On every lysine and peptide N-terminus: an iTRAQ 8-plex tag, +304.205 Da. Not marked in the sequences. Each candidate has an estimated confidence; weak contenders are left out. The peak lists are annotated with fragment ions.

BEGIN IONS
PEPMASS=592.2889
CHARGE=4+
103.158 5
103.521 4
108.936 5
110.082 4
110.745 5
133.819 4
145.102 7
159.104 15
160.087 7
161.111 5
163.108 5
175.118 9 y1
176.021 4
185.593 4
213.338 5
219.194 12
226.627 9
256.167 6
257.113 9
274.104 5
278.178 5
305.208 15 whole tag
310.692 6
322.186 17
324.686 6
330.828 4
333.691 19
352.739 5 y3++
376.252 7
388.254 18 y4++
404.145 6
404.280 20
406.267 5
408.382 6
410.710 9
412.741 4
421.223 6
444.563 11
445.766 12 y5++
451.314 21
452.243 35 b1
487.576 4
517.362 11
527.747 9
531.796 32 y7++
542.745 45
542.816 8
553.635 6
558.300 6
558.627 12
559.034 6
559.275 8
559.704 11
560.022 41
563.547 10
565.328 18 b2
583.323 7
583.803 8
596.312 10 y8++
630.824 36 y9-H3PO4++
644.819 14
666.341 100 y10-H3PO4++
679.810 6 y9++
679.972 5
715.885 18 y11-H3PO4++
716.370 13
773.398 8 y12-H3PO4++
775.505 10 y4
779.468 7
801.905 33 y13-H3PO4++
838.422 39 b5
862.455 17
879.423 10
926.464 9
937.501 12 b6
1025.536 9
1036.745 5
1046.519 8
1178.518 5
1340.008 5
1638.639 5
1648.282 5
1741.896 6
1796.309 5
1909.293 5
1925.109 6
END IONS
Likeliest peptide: M[Oxidation]LTGDVAS[Phospho]EGDDAPKR (confidence 99%)
Modified residues: oxidation on M1 and phosphorylation on S8; Monoisotopic mass: 2365.1446 Da; Intensity explained: 41%; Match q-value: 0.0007; From protein: HMG box domain-containing protein (PTTT1_LOCUS46996, A0A8J9X7N9); Position in protein: 72-87; Residues whose order the peaks leave open: T3-D5, G10-D11, P14-K15

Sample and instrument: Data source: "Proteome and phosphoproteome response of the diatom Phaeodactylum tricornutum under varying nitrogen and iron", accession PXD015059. Origin (species): Phaeodactylum tricornutum. The sample: material: cells. The proteins had been digested by trypsin. MS/MS acquired on LTQ Orbitrap Velos.